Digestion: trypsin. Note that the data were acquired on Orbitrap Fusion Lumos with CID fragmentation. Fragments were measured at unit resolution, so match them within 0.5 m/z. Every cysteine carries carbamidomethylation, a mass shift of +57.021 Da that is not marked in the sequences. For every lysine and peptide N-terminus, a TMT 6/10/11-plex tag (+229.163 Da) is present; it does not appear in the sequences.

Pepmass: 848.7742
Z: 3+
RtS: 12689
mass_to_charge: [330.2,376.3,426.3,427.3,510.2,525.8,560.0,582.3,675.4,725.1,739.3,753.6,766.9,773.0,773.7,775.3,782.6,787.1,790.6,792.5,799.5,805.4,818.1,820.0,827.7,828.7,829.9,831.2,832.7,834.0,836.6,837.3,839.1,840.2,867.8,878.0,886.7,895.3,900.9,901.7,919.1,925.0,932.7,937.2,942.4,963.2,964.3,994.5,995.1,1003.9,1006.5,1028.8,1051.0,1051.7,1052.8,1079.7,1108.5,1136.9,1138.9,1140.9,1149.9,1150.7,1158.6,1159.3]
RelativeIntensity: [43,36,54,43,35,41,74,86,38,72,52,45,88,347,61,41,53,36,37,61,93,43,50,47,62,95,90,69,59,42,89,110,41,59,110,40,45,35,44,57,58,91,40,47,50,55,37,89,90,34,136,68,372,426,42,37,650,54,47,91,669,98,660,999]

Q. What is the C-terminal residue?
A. Leucine or isoleucine, symbol L/I.

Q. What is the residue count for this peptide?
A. 20 residues.

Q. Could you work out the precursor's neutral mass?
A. 2543.301 Da = 3 × (m/z − 1.00728).

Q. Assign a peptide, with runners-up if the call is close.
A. VHPDLCVIWVDAHTDINTPL (0.99)

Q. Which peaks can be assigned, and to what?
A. b18-18^2 at 1149.9 | b18^2 at 1158.6 | y19^2 or b17^2 at 1108.5 | b16^2 at 1051.0 | b18^3 at 773.0 | y16-18^2 at 925.0 | b15^2 at 994.5 | b8^2 at 582.3 | b10^2 at 725.1 | y4-18 at 426.3 | b11^2 at 782.6 | b12^2 at 818.1 | b14^2 at 937.2 | b13^2 at 886.7 | y3 at 330.2